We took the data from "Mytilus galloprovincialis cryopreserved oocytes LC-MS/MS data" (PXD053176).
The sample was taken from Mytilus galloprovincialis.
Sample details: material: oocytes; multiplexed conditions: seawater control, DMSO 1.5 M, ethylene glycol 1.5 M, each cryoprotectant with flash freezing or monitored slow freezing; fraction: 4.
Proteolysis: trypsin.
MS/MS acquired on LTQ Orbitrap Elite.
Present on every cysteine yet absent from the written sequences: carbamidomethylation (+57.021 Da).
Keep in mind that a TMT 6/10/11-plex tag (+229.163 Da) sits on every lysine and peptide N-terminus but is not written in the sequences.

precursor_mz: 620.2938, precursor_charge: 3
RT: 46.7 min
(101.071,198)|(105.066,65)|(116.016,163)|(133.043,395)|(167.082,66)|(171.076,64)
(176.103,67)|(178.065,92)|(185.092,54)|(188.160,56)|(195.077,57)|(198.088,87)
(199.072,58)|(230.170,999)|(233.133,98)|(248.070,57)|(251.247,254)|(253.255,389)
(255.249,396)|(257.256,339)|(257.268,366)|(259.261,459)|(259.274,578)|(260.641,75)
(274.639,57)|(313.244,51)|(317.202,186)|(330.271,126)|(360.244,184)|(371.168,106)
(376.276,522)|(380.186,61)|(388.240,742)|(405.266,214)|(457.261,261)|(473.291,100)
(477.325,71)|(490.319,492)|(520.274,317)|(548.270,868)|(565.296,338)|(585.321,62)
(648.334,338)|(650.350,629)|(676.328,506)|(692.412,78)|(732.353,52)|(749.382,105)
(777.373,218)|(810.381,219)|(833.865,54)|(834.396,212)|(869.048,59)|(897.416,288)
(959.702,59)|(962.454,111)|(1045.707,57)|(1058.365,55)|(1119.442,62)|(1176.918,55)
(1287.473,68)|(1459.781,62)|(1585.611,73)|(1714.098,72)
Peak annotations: 376.276 y1 +K, 490.319 y2 +N, 650.350 y3 +C, 810.381 y4 +C, 897.416 y5 +S, 317.202 b1 +S, 388.240 b2 +A, 548.270 b3 +C, 676.328 b4 +Q, 777.373 b5 +T, 834.396 b6 +G, 962.454 b7 +Q, 473.291 y2-NH3, 360.244 a2, 520.274 a3, 648.334 a4, 749.382 a5, 248.070 int. SC, 101.071 imm Q, 133.043 imm C(cam), 230.170 tag ion
Plausible peptides: {"SACQTGQSCCNK": "high"}
Chemical formula: C66[13C]8H125N21[15N]2O26S3
Theoretical neutral mass: 1857.8537 Da
Mass error: +3.1 ppm
Backbone bonds with an ion: 11 of 11